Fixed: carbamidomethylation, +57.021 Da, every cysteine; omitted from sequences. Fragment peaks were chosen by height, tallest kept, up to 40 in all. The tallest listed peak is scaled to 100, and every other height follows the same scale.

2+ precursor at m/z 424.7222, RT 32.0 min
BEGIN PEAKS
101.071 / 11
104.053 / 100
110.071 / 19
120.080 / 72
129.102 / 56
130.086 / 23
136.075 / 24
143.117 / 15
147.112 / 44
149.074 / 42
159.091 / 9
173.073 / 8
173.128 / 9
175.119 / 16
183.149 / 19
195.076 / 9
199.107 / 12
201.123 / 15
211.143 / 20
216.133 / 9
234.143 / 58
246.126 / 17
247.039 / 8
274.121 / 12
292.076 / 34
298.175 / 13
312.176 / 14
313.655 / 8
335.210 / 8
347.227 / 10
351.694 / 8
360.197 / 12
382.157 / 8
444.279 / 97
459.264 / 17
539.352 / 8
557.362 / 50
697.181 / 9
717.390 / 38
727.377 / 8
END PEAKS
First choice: MCLPLSK
Estimated probability: 0.99
Monoisotopic mass: 847.4296 Da
Precursor mass error: +0.3 ppm
Matched intensity: 65%
Cleavages seen: 6 of 6
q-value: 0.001
Protein: Protein FAM151A-like (LOC116290934, A0A6P8HDZ8)
Measured neutral mass: 847.430 Da
Peak labels:
- 104.053: imm. M
- 444.279: y4
- 234.143: y2
- 129.102: y1-H2O
- 557.362: y5
- 147.112: y1
- 717.390: y6
- 292.076: b2
- 130.086: y1-NH3
- 211.143: LP internal
- 183.149: LP-CO internal
- 246.126: CL-CO internal
- 201.123: LS internal
- 298.175: PLS internal
- 274.121: CL internal
- 347.227: y3
- 216.133: y2-H2O
- 173.128: LS-CO internal
- 539.352: y5-H2O

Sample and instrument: Sampled organism(s): Actinia fragacea. Sample details: extract: SDT buffer protein extract, trypsin digest. Digestion was done with trypsin. Data were collected on Q Exactive HF.